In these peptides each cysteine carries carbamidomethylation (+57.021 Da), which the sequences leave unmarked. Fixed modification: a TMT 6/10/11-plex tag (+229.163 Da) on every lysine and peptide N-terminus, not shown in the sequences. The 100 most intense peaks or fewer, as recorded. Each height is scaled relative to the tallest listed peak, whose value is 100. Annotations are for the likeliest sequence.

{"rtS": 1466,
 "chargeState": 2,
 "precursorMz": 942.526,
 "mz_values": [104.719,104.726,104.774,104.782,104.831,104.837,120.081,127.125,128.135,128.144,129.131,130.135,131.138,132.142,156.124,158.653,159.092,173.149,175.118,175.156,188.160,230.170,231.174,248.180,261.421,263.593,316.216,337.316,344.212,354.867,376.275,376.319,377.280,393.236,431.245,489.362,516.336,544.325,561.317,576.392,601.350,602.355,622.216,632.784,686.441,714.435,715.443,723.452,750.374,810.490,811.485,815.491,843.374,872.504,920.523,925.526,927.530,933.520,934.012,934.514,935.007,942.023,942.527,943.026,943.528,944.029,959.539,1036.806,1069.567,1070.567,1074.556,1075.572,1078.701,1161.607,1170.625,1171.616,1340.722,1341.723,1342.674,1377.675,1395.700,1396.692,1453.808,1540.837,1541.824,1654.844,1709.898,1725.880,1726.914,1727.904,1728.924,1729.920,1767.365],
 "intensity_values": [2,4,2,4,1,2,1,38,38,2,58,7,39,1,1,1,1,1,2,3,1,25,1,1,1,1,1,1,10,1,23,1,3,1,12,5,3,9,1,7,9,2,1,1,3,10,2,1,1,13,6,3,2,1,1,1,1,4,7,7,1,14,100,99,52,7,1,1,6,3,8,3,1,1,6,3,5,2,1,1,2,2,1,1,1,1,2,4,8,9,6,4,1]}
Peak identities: 376.275 [y1 +K], 489.362 [y2 +I], 576.392 [y3 +S], 723.452 [y4 +F], 810.490 [y5 +S], 925.526 [y6 +D], 1069.567 [y8 +GS], 1170.625 [y9 +T], 1340.722 [y11 +GL], 1453.808 [y12 +L], 1540.837 [y13 +S], 344.212 [b1 +N], 431.245 [b2 +S], 544.325 [b3 +L], 601.350 [b4 +G], 714.435 [b5 +L], 815.491 [b6 +T], 872.504 [b7 +G], 959.539 [b8 +S], 1074.556 [b9 +D], 1161.607 [b10 +S], 1395.700 [b12 +FS], 1377.675 [b12-H2O], 316.216 [a1], 516.336 [a3], 686.441 [a5], 933.520 [prec-H2O^2+], 934.012 [prec-NH3^2+], 942.527 [prec^2+], 120.081 [imm. F], 230.170 [intact tag], 127.125 [reporter ion], 128.135 [reporter ion], 129.131 [reporter ion], 130.135 [reporter ion], 131.138 [reporter ion], 132.142 [reporter ion 13C], 231.174 [intact tag 13C], 377.280 [y1 13C], 602.355 [b4 13C], 715.443 [b5 13C], 934.514 [prec-NH3^2+ 13C], 935.007 [prec-NH3^2+ 13C2], 943.026 [prec^2+ 13C], 943.528 [prec^2+ 13C2], 944.029 [prec^2+ 13C3], 1070.567 [y8 13C], 1341.723 [y11 13C], 1396.692 [b12 13C]
Top candidate: NSLGLTGSDSFSIK
Assignment confidence: 99%
Molecular formula: C77[13C]8H140N18[15N]2O27
Share of listed intensity explained: 86%
Bonds covered: 13 of 13
Neutral mass: 1883.037 Da

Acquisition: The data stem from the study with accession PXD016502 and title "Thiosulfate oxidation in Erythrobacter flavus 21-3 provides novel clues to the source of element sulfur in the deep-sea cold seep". Taxon: Qipengyuania flava. The sample: strain: 21-3; genome: CP032228; material: cells; genotype: wild type; medium: 2216E marine broth in artificial seawater. Digestion enzyme: trypsin. Instrument: Q Exactive Plus; fragmentation: HCD.